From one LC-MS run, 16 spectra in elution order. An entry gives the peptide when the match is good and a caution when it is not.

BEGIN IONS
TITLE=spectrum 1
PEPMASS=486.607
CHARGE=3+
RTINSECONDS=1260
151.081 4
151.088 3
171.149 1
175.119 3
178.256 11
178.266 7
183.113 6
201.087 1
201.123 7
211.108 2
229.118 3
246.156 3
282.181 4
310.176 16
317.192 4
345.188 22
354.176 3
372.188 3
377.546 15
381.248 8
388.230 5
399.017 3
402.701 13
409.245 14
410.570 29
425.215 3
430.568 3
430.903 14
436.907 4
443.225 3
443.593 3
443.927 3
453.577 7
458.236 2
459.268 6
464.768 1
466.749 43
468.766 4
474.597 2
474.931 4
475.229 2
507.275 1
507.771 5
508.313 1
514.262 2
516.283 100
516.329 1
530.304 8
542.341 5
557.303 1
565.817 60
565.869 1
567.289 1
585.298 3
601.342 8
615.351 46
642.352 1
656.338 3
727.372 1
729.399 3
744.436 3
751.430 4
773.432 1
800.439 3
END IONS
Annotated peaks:
y1 +R 175.119
y5^2 345.188
y6^2 +D 402.701
y7^2 +K 466.749
y8^2 +V 516.283
y9^2 +V 565.817
y9^3 377.546
y10^2 +V 615.351
y10^3 410.570
y11^3 +V 443.593
b2 +EV 229.118
b11^2 642.352
y7-NH3^2 458.236
y8-H2O^2 507.275
y8-NH3^2 507.771
y9-NH3^2 557.303
b2-H2O 211.108
b3-H2O 310.176
b4-H2O 409.245
b5-H2O 508.313
b7-H2O 751.430
a2 201.123
y11^3 13C 443.927
Likeliest peptide: EVVVVKDRETQR
Conf.: 0.99
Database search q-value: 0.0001
Order not fixed by the main ion series: R8-Q11

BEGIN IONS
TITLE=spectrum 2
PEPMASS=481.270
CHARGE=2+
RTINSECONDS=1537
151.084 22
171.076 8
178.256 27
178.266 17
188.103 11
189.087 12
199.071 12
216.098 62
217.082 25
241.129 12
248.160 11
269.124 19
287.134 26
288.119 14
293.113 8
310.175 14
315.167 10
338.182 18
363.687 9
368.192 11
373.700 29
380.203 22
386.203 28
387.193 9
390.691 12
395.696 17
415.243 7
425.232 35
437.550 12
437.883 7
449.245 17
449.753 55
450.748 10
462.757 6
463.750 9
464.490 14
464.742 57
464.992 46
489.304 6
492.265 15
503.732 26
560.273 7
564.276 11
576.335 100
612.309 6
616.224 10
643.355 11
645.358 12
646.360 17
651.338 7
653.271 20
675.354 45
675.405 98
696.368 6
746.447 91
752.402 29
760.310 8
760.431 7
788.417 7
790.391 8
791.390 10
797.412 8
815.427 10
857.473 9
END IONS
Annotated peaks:
y2 +TK 248.160
y4 +QL 489.304
y5 +S 576.335
y6 +V 675.405
y7 +A 746.447
b2 +NT 216.098
b3 +A 287.134
b4 +V 386.203
b8 815.427
y8-H2O^2 415.243
b2-NH3 199.071
b3-H2O 269.124
b4-H2O 368.192
b7-H2O 696.368
b8-H2O 797.412
a2 188.103
int(VSQ) 315.167
Likeliest peptide: NTAVSQLTK
Conf.: 0.99
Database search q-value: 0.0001
From protein: Structural maintenance of chromosomes protein 4 (SMC4, Q9NTJ3)
Order not fixed by the main ion series: N1-T2, Q6-L7

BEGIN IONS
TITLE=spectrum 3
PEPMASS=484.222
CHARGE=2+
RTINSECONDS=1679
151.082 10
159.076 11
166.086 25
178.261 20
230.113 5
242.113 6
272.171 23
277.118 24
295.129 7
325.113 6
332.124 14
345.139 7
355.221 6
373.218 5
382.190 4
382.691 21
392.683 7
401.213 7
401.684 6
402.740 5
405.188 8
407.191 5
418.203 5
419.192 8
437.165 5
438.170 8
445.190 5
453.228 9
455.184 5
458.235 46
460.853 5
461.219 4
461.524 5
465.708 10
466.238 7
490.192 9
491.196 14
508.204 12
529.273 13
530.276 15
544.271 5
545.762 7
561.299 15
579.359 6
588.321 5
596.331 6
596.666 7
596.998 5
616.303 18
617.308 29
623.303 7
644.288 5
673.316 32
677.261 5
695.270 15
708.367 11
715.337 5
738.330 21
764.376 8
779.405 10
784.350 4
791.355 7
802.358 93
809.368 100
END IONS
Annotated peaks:
y1 +F 166.086
y2 +E 295.129
y5 +KAE 623.303
y6 +D 738.330
y7 +A 809.368
y7^2 405.188
b2 +SA 159.076
b3 +A 230.113
b4 +D 345.139
b6 +KA 544.271
b7 +E 673.316
b8 +E 802.358
b8^2 401.684
y2-H2O 277.118
y7-H2O 791.355
b8-H2O 784.350
Likeliest peptide: SAADKAEEF
Conf.: 0.99
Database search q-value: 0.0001
From protein: Xaa-Pro aminopeptidase 1 (XPNPEP1, Q9NQW7)
Order not fixed by the main ion series: S1-A2, K5-A6
Another precursor seems to contribute: DSFSAGEPR (2+), giving y2 272.171, y3 401.213, b4 437.165, y4 458.235, b5 508.204, y5 529.273, y6 616.303

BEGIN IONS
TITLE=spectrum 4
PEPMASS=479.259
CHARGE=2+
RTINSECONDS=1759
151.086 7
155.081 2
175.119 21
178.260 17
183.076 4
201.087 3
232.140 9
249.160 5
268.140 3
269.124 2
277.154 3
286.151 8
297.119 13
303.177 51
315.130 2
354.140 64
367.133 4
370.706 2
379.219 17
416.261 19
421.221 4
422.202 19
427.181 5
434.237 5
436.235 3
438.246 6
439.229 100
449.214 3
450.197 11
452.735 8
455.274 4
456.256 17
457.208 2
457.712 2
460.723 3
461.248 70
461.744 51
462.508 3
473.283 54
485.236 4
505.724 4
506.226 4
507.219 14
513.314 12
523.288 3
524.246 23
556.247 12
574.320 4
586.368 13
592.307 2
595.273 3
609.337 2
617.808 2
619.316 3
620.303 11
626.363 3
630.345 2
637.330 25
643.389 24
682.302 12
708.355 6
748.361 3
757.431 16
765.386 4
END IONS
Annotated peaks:
y1 +R 175.119
y2 +Q 303.177
y4 +IG 473.283
y5 +L 586.368
y6 +G 643.389
b3 +GEQ 315.130
b5 +GL 485.236
y2-NH3 286.151
y4-H2O 455.274
y4-NH3 456.256
y6-NH3 626.363
b3-H2O 297.119
b4-H2O 354.140
b7-H2O 637.330
b8-H2O 765.386
Likeliest peptide: GEQGLIGQR
Conf.: 0.40
Also possible: QGEGAVLQR, 0.35; GEQGLGIQR, 0.25

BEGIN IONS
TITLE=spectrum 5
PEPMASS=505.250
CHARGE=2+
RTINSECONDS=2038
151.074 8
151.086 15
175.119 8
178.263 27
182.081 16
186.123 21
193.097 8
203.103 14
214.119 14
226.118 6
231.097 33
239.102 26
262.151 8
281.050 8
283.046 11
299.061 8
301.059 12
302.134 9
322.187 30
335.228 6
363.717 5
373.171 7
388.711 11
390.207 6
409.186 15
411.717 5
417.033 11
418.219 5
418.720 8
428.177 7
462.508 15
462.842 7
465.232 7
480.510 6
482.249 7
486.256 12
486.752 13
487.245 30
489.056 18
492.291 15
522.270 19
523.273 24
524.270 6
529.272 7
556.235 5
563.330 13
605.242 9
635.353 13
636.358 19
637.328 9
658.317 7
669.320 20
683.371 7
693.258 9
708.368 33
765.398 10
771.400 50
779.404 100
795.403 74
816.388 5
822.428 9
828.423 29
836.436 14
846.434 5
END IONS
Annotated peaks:
y1 +Y 182.081
y2 +G 239.102
y5 +REL 637.328
y6 +A 708.368
y7 +A 779.404
y7^2 390.207
b2 +TE 231.097
b3 +A 302.134
b4 +A 373.171
b5 +R 529.272
b6 +E 658.317
b7 +L 771.400
b8 +G 828.423
a2 203.103
Likeliest peptide: TEAARELGY
Conf.: 0.99
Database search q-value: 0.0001
From protein: Histone PARylation factor 1 (HPF1, Q9NWY4)
Order not fixed by the main ion series: T1-E2
Another precursor seems to contribute: ATAELIM[Oxidation]SR (2+), giving y1 175.119, y2 262.151, y3 409.186, b5 486.256, y4 522.270, y5 635.353

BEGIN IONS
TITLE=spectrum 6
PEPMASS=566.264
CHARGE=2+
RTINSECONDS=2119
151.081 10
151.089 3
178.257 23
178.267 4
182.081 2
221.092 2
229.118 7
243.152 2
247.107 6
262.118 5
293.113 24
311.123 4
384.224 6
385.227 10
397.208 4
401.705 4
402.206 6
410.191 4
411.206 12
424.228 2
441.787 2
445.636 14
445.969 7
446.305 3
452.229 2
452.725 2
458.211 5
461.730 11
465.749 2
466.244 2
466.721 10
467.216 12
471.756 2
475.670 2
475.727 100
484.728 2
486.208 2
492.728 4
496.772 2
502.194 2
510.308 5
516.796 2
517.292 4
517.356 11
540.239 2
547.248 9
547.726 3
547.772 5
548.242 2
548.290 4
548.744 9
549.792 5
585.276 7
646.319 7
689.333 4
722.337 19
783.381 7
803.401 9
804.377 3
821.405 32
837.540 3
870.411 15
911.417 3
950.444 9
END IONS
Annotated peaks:
y1 +Y 182.081
y2 +E 311.123
y3 +V 410.191
y4 +H 547.248
y5 +V 646.319
y6 +H 783.381
y7 +S 870.411
y8^2 +N 492.728
b2 +FN 262.118
b4 +SH 486.208
b5 +V 585.276
b6 +H 722.337
b7 +V 821.405
b7^2 411.206
b8 +E 950.444
b8^2 475.727
y2-H2O 293.113
b7-H2O 803.401
b7-NH3 804.377
b8-H2O^2 466.721
b8-NH3^2 467.216
a4 458.211
int(VE) 229.118
Likeliest peptide: FNSHVHVEY
Conf.: 0.99
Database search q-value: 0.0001
From protein: Arf-GAP with SH3 domain, ANK repeat and PH domain-containing protein 2 (ASAP2, O43150)
Order not fixed by the main ion series: none

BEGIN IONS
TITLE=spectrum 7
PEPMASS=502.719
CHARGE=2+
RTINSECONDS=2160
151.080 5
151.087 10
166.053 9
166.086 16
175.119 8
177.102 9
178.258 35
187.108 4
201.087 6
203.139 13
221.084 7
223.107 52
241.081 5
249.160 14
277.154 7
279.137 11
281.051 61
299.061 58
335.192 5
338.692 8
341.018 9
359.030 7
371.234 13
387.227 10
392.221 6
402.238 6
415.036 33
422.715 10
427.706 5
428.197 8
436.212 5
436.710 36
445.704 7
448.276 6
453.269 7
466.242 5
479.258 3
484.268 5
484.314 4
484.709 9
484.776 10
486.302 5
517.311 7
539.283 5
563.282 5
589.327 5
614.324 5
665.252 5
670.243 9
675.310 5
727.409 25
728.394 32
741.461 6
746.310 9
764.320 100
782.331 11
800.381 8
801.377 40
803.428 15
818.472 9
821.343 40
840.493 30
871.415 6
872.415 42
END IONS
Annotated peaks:
y1 +F 166.086
y2 +G 223.107
y6 675.310
b7 782.331
b2-H2O 241.081
b6-H2O 665.252
b7-H2O 764.320
b8-H2O 821.343
Likeliest peptide: EEADHTVGF
Conf.: 0.90
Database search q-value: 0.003
From protein: Nucleoporin NUP188 (NUP188, Q5SRE5)
Order not fixed by the main ion series: E1-A3, D4-V7

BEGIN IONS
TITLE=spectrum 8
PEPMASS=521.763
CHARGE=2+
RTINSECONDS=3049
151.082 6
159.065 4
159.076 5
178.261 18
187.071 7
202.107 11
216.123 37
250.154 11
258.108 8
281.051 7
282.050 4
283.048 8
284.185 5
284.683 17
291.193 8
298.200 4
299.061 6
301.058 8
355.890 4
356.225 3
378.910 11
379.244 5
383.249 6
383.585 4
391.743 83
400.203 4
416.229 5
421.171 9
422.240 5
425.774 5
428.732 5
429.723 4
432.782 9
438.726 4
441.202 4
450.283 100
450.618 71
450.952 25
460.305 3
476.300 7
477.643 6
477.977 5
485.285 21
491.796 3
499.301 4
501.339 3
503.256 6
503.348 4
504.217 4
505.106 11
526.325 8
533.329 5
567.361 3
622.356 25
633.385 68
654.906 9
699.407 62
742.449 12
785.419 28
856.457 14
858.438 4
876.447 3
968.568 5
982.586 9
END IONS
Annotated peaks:
y3 +FQK 422.240
y5 +SI 622.356
y6 +Y 785.419
y7 +A 856.457
y7^2 428.732
b2 +DA 187.071
b3 +A 258.108
b4 +Y 421.171
a2 159.076
Likeliest peptide: DAAYSIFQK
Conf.: 0.90
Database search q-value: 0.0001
From protein: Hydroxysteroid dehydrogenase-like protein 2 (HSDL2, Q6YN16)
Order not fixed by the main ion series: D1-A2, S5-I6, F7-K9

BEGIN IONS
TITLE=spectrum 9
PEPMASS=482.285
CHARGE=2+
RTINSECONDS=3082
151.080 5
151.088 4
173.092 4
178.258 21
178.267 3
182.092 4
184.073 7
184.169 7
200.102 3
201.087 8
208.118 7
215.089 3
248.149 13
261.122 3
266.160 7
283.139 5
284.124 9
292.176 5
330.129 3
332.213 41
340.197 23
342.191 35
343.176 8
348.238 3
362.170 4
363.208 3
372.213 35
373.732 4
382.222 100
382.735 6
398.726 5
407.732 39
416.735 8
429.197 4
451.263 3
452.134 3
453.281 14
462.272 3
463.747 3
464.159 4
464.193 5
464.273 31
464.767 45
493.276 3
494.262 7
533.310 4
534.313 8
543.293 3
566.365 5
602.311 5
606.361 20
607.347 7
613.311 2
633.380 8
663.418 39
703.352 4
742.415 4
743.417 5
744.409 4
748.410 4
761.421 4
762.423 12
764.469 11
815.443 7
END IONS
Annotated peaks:
y3 +HAL 340.197
y4 +L 453.281
y5 +L 566.365
y6 +P 663.418
y6^2 332.213
y7 +T 764.469
y7^2 382.735
b2 +QA 200.102
b8^2 416.735
y7-H2O^2 373.732
b2-H2O 182.092
b3-H2O 283.139
b3-NH3 284.124
b5-H2O 493.276
b5-NH3 494.262
b6-H2O 606.361
b6-NH3 607.347
b7-H2O 743.417
b7-NH3 744.409
b7-H2O^2 372.213
b8-NH3 815.443
b8-H2O^2 407.732
int(AT) 173.092
Likeliest peptide: QATPLLHAL
Conf.: 0.99
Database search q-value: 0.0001
From protein: E3 ubiquitin-protein ligase HUWE1 (HUWE1, Q7Z6Z7)
Order not fixed by the main ion series: Q1-A2, H7-A8

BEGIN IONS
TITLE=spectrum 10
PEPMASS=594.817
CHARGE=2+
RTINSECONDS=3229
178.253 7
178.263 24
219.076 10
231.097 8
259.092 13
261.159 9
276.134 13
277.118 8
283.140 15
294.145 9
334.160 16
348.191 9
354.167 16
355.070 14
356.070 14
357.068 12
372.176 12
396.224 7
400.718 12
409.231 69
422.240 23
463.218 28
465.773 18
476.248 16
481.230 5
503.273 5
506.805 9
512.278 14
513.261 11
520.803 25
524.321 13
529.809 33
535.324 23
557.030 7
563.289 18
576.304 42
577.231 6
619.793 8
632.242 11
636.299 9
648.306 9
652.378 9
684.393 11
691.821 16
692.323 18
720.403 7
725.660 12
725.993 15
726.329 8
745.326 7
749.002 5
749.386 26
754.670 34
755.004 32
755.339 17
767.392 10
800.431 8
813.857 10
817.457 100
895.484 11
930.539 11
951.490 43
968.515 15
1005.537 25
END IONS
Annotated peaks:
y2 +QF 294.145
y3 +K 422.240
y4 +L 535.324
y6 +GQ 720.403
y7 +P 817.457
y7^2 409.231
y8 +L 930.539
y8^2 465.773
b2 +EE 259.092
b3 +L 372.176
b7 767.392
b8 +K 895.484
b9^2 +Q 512.278
y2-H2O 276.134
y2-NH3 277.118
y7-NH3 800.431
y7-NH3^2 400.718
b3-H2O 354.167
b6-H2O 636.299
b7-H2O 749.386
b9-H2O 1005.537
b9-H2O^2 503.273
a2 231.097
int(PGQ) 283.140
int(LPGQ) 396.224
int(PGQLK) 524.321
int(PGQLKQ) 652.378
Likeliest peptide: EELPGQLKQF
Conf.: 0.99
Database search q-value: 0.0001
From protein: Glutathione S-transferase Mu 3 (GSTM3, P21266)
Order not fixed by the main ion series: G5-Q6

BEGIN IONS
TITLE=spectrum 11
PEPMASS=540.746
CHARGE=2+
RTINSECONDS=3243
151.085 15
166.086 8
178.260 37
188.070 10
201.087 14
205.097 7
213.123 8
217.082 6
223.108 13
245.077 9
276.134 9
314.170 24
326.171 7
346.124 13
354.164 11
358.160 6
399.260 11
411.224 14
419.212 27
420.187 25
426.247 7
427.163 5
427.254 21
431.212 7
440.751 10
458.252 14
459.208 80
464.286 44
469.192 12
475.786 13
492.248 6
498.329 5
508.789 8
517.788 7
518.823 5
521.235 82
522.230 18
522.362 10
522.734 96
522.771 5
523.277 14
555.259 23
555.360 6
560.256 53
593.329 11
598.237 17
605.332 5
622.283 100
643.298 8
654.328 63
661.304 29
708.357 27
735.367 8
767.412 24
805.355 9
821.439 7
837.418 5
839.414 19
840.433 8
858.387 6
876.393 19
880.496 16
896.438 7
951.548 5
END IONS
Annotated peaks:
y1 +W 205.097
y2 +A 276.134
y4 +GS 420.187
y5 +T 521.235
y6 +T 622.283
y7 +I 735.367
b2 +SE 217.082
b3 +E 346.124
b4 +I 459.208
b5 +T 560.256
b6 +T 661.304
b8 +GS 805.355
b9 +A 876.393
b6-H2O 643.298
b9-H2O 858.387
a4 431.212
Likeliest peptide: SEEITTGSAW
Conf.: 0.99
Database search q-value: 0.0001
From protein: Astrocytic phosphoprotein PEA-15 (PEA15, Q15121)
Order not fixed by the main ion series: S1-E2, G7-S8
Another precursor seems to contribute: EEIDEKIGF (2+), giving y1 166.086, y2 223.108, y4 464.286, y5 593.329, y6 708.357, y7 821.439

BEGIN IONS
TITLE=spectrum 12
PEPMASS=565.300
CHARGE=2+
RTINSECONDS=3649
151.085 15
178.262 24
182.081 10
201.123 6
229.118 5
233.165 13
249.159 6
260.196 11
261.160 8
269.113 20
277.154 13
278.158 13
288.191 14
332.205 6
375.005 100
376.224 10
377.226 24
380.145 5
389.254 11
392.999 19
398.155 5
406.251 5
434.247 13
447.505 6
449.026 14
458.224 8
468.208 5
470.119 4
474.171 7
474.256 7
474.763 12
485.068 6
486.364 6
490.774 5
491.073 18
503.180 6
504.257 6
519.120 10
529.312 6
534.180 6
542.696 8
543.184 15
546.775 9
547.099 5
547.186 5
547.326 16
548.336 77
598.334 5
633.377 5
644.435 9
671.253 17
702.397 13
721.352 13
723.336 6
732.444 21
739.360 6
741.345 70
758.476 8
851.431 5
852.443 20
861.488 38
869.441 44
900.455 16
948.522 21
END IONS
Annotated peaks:
y1 +Y 182.081
y2 +S 269.113
y3 +E 398.155
y6 +PFV 741.345
y7 +K 869.441
b2 +LF 261.160
b3 +K 389.254
b5 +PF 633.377
b6 +V 732.444
b7 +E 861.488
b8 +S 948.522
b8^2 474.763
y3-H2O 380.145
y6-H2O 723.336
y7-H2O 851.431
a2 233.165
Likeliest peptide: LFKPFVESY
Conf.: 0.99
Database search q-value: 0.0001
From protein: Dihydroxyacetone phosphate acyltransferase (GNPAT, O15228)
Order not fixed by the main ion series: L1-F2, P4-F5

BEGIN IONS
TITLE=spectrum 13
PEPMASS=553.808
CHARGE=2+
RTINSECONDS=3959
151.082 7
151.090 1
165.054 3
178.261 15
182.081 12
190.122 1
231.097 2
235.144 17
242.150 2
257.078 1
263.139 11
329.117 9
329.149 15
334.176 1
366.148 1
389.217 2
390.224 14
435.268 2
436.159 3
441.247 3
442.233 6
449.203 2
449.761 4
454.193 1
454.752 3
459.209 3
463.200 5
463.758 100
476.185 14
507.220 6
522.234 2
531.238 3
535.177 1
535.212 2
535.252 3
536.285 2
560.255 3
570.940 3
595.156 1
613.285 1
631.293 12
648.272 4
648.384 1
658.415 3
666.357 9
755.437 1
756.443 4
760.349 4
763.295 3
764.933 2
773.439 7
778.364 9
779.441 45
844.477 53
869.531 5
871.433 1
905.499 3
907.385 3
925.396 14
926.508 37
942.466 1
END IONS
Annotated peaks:
y6 658.415
y7 +D 773.439
y8 +A 844.477
b2 +YV 263.139
b3 +A 334.176
b4 +D 449.203
y9-NH3^2 463.758
a2 235.144
Likeliest peptide: YVADLGDILK
Conf.: 0.90
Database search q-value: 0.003
From protein: Ornithine decarboxylase (ODC1, P11926)
Order not fixed by the main ion series: Y1-V2, L5-K10
Another precursor seems to contribute: HLSSLQLFY (2+), giving y1 182.081, y2 329.149, y3 442.233, b6 666.357, b7 779.441, b8 926.508

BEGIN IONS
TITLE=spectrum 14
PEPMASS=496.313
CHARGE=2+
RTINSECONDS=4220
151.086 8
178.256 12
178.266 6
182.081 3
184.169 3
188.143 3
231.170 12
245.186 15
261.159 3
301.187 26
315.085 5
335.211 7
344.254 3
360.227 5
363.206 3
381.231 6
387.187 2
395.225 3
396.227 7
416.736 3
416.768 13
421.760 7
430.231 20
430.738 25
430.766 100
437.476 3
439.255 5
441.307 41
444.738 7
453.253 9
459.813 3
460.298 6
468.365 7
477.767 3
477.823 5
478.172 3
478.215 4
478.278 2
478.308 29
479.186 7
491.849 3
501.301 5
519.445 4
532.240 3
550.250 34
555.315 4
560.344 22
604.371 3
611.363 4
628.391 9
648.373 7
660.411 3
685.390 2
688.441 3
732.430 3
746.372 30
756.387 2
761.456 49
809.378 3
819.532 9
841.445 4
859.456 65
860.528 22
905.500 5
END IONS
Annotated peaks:
y2 +VL 231.170
y3 +L 344.254
y7 819.532
b3 +TAK 301.187
b5 +SL 501.301
b6 +F 648.373
b7 +L 761.456
b7^2 381.231
b8 +V 860.528
b8^2 430.766
b8-H2O^2 421.760
int(FLV) 360.227
Likeliest peptide: TAKSLFLVL
Conf.: 0.99
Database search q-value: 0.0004
From protein: Adenosine receptor A3 (ADORA3, P0DMS8)
Order not fixed by the main ion series: T1-A2, S4-L5
Another precursor seems to contribute: VASEYPVIL (2+), giving y2 245.186, b4 387.187, y4 441.307, b5 550.250, y5 604.371, b7 746.372, b8 859.456

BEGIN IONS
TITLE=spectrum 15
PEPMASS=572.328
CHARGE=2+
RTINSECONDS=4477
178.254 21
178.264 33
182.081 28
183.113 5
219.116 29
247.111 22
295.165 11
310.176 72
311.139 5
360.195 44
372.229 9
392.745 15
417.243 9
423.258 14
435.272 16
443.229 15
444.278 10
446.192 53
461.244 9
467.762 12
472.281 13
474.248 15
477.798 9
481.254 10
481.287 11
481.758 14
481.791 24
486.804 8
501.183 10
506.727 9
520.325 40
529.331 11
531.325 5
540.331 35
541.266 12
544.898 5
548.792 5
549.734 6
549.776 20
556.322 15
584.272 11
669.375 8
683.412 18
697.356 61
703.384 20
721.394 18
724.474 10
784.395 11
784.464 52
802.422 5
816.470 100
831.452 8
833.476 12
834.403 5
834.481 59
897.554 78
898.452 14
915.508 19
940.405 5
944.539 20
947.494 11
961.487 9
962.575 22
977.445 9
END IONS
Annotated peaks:
y1 +Y 182.081
y2 +K 310.176
y3 +I 423.258
y5 +IF 683.412
y6 +T 784.464
b2 +M[Oxidation]V 247.111
b3 +L 360.195
b4 +T 461.244
b6 +IF 721.394
b7 +I 834.481
b8 +K 962.575
b8^2 481.791
b2-CH4SO 183.113
b4-H2O 443.229
b6-H2O 703.384
b7-H2O 816.470
a2 219.116
precursor-CH4SO^2 540.331
Likeliest peptide: M[Oxidation]VLTIFIKY
Conf.: 0.99
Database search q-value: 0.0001
From protein: E3 ubiquitin-protein ligase synoviolin (SYVN1, Q86TM6)
Order not fixed by the main ion series: M1-V2, I5-F6

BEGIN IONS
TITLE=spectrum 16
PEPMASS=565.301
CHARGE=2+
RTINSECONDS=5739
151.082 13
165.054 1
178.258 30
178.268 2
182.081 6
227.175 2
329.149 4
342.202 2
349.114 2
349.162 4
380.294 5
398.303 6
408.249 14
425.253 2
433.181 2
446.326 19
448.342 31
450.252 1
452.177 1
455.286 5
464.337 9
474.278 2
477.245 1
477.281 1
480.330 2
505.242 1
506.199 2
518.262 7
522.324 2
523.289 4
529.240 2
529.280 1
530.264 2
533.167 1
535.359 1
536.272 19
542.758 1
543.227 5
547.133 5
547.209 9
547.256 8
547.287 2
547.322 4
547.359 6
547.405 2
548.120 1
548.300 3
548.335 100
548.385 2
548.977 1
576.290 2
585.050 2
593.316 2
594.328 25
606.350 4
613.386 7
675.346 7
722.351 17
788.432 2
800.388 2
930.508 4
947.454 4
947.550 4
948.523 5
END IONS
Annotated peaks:
y1 +Y 182.081
y3 +LI 408.249
y4 +W 594.328
b5 536.272
b6 +W 722.351
b8 +LI 948.523
b5-H2O 518.262
b8-H2O 930.508
Likeliest peptide: SFTTVWLIY
Conf.: 0.90
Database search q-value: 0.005
From protein: ER lumen protein-retaining receptor 1 (KDELR1, P24390)
Order not fixed by the main ion series: S1-V5

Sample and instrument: organism=Homo sapiens. Conditions of this sample: material: brain tumor tissue; clinical group: medulloblastoma; extract: HLA class I immunoprecipitation (W6/32). No digest: the peptides were measured without adding a protease. Fragmentation: CID; instrument: Orbitrap Fusion Lumos.